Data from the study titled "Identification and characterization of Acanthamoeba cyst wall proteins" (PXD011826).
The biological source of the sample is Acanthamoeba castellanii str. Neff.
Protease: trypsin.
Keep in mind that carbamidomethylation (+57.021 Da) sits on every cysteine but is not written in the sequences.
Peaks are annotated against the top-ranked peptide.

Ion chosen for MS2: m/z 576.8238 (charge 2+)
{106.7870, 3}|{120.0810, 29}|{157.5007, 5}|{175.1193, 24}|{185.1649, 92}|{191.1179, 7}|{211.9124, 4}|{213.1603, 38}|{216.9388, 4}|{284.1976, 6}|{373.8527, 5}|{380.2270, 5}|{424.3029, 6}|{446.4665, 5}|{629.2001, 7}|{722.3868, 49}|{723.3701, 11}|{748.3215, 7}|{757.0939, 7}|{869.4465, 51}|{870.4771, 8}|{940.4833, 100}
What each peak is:
175.1193 y_1 +R
722.3868 y_6
869.4465 y_7 +F
940.4833 y_8 +A
213.1603 b_2 +LV
284.1976 b_3 +A
185.1649 a_2
120.0810 immonium F
Hits:
* LVAFGTFLER (probable, 90%)
Modifications: none; Precursor mass error: -0.7 ppm; Intensity explained: 82%; Organism: Acanthamoeba castellanii; Precursor neutral mass: 1151.633 Da; Residues the ladder does not order: L1-V2, G5-E9